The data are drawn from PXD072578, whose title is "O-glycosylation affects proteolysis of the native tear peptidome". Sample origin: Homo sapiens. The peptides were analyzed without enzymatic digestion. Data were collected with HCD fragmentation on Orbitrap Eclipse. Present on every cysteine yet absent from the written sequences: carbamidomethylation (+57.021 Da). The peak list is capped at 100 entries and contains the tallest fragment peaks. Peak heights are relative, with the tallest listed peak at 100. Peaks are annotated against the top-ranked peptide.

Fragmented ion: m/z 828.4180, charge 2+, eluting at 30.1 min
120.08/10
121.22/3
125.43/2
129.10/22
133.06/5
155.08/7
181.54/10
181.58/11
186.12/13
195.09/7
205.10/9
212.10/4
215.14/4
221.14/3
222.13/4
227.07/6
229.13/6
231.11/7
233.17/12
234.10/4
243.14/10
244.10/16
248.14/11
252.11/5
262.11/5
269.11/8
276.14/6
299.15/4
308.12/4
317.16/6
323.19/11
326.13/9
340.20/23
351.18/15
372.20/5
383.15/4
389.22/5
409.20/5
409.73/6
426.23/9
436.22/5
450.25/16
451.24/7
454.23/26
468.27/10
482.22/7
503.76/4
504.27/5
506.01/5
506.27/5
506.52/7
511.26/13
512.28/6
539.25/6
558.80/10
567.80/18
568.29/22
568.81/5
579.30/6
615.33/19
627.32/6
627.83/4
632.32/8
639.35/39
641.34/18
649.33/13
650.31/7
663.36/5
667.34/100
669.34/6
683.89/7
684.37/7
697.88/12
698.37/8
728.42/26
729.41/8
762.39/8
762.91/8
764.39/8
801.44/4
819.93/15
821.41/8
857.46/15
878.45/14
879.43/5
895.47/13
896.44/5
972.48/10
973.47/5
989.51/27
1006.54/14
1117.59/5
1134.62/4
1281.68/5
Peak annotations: 667.34 [b7], 639.35 [a7], 989.51 [y9], 454.23 [b4], 340.20 [int. PGGK], 615.33 [int. PGGKQF], 567.80 [b12++], 641.34 [b13++], 244.10 [y2-H2O], 819.93 [precursor-NH3++], 351.18 [int. HGGV], 1006.54 [b11], 878.45 [b10], 186.12 [b2], 649.33 [b7-H2O], 511.26 [b5], 697.88 [b14++], 120.08 [immonium F], 558.80 [b12-H2O++], 972.48 [y9-NH3], 326.13 [int. GMH], 426.23 [a4], 632.32 [b13-H2O++], 762.39 [b15++], 821.41 [b9], 764.39 [b8], 650.31 [y5], 317.16 [b3], 262.11 [y2], 1281.68 [b13], 389.22 [int. QFI], 252.11 [int. HGG], 436.22 [b4-H2O], 504.27 [b11++ isotope], 133.06 [y1], 383.15 [int. GMHG], 299.15 [b3-H2O], 503.76 [b11++], 212.10 [int. PGG]
Ranked matches:
  KGMHGGVPGGKQFIEN (0.99)
Modifications: none | Molecular formula: C72H114N22O21S | Calculated monoisotopic mass: 1654.8250 Da | Explained intensity: 56%